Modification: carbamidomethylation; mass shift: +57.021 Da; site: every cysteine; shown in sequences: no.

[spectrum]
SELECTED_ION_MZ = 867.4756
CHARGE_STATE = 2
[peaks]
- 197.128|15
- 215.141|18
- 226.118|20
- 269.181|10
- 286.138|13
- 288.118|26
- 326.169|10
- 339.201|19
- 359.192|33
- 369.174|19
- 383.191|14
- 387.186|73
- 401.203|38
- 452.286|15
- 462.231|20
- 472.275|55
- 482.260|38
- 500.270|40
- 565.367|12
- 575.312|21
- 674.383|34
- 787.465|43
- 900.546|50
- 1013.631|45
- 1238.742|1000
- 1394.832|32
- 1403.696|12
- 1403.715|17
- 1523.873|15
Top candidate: KEELYLQRVAELDK - strong
Modified residues: none | Monoisotopic mass: 1732.9359 Da | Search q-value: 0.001 | Stretches of unproven order: K1-E3, Y5-R8, A10-K14
Fragment assignments:
| m/z | ion |
|---|---|
| 359.19 | a3 |
| 369.17 | b3-18 |
| 387.19 | b3 |
| 472.28 | a4 |
| 482.26 | b4-18 |
| 500.27 | b4 |
| 575.31 | y5 |
| 674.38 | y6 |

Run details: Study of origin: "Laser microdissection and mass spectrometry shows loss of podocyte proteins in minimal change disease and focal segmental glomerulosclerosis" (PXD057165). Taxonomy: Homo sapiens. Experimental condition: material: kidney glomeruli (laser-microdissected, FFPE biopsy); clinical group: primary focal segmental glomerulosclerosis. Digestion of the proteins employed trypsin. Spectra from Q Exactive.